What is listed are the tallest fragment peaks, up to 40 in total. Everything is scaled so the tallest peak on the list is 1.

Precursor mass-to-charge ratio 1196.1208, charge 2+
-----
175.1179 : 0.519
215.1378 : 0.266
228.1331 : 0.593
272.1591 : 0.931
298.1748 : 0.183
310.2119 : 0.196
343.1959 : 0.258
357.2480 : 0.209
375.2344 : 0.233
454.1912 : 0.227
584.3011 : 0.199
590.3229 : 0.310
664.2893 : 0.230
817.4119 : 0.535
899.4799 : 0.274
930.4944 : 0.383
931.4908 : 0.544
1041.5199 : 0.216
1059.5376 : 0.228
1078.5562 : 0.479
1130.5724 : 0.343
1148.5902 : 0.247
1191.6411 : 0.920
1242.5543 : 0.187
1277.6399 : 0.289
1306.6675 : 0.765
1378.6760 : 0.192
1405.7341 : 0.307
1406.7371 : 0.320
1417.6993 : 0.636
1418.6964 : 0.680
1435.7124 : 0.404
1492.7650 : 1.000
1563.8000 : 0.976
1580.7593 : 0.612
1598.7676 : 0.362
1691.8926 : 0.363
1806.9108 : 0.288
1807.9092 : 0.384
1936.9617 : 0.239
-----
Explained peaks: 175.1179 -> y1; 215.1378 -> internal IT; 228.1331 -> internal NI; 272.1591 -> b3; 375.2344 -> y3; 590.3229 -> y5; 899.4799 -> b9; 931.4908 -> y8; 1078.5562 -> y9; 1191.6411 -> y10; 1306.6675 -> y11; 1405.7341 -> y12; 1406.7371 -> y12 13C; 1492.7650 -> y13; 1563.8000 -> y14; 1691.8926 -> y15; 1806.9108 -> y16; 1807.9092 -> y16 13C
ID: TGIIAEDKASVDLFNNITNSLR
Conf.: almost certain
Mods: none; Precursor mass error: -7.2 ppm; Explained intensity: 57%; Cleavages seen: 13 of 21; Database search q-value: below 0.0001; Species: Flavobacterium johnsoniae; Neutral mass: 2390.227 Da

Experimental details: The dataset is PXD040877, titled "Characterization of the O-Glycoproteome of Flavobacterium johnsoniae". The specimen is from Flavobacterium johnsoniae UW101. Sample conditions: strain: UW101; material: soluble fraction; extract: SDS-PAGE gel bands, trypsin digest. Proteins were cut into peptides with trypsin. Instrument for these spectra: Orbitrap Fusion Lumos.